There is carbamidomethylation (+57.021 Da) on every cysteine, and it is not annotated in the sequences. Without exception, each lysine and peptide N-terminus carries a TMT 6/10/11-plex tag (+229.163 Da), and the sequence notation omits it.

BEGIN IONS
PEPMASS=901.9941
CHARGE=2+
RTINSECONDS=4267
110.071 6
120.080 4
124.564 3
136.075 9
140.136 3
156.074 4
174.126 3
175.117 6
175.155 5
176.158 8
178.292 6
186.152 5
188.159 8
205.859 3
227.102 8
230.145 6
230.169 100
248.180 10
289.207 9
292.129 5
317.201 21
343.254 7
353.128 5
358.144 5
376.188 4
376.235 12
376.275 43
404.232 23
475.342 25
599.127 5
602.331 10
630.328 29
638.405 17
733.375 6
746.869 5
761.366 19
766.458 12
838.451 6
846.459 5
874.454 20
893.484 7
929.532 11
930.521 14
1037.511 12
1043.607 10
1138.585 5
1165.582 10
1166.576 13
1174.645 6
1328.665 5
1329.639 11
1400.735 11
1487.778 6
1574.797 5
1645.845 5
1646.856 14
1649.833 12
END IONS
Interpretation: SSPEMLYQYVK, probability 99%
Elemental formula: C77[13C]8H133N15[15N]2O23S
Calculated monoisotopic mass: 1801.9690 Da
Mass error: +2.6 ppm
Intensity explained: 66%
Bonds covered: 9 of 10
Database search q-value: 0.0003
Source protein: RNA polymerase II-associated protein 3 (Rpap3, Q9D706)
Location: 556-566
Species: Mus musculus
Fragment assignments: imm Y (136.075) | int(PE) (227.102) | cleaved tag (230.169) | a1 (289.207) | int(YQ) (292.129) | b1 (317.201) | int(PEM) (358.144) | a2 (376.235) | y1 (376.275) | b2 (404.232) | y2 (475.342) | a4 (602.331) | b4 (630.328) | y3 (638.405) | a5 (733.375) | b5 (761.366) | y4 (766.458) | a6 (846.459) | b6 (874.454) | prec-NH3(2+) (893.484) | y5 (929.532) | b7 (1037.511) | b8 (1165.582) | b8 iso1 (1166.576)

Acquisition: Species listed for the study: Homo sapiens and Mus musculus. Sample conditions: method: TMT isobaric labelling, high pH reversed-phase fractionation, nanoLC-MS/MS DDA; fraction: fraction 3. Proteolytic enzyme: trypsin. Acquired with HCD fragmentation.